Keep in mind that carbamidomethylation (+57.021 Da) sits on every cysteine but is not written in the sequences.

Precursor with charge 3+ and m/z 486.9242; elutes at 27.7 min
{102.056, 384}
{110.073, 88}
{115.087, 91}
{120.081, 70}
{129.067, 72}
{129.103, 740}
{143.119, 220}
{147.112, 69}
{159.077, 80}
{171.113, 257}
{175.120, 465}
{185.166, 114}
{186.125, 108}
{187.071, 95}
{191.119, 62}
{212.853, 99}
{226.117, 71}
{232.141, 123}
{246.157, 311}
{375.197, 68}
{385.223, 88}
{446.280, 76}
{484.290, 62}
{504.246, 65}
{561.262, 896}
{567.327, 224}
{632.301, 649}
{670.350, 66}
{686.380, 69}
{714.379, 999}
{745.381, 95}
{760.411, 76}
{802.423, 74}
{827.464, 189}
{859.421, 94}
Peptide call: RVEVTEIAGEEAR [99%]
Modified residues: none
Elemental formula: C60H103N19O23
Mass error: +2.3 ppm
Backbone bonds with an ion: 9 of 12
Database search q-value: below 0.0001
Precursor neutral mass: 1457.751 Da
Residues the ladder does not order: R1-E3, T5-E6
Interpreted peaks: 175.120 y1, 246.157 y2, 375.197 y3, 504.246 y4, 561.262 y5, 632.301 y6, 745.381 y7, 385.223 b3, 484.290 b4, 714.379 b6, 827.464 b7, 567.327 b5-18, 686.380 a6, 129.067 int AG, 159.077 int GE-28, 187.071 int GE, 102.056 imm. E

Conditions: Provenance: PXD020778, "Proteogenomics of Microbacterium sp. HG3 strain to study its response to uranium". organism=Microbacterium sp. Proteolytic enzyme: trypsin. Data were collected on Q Exactive HF.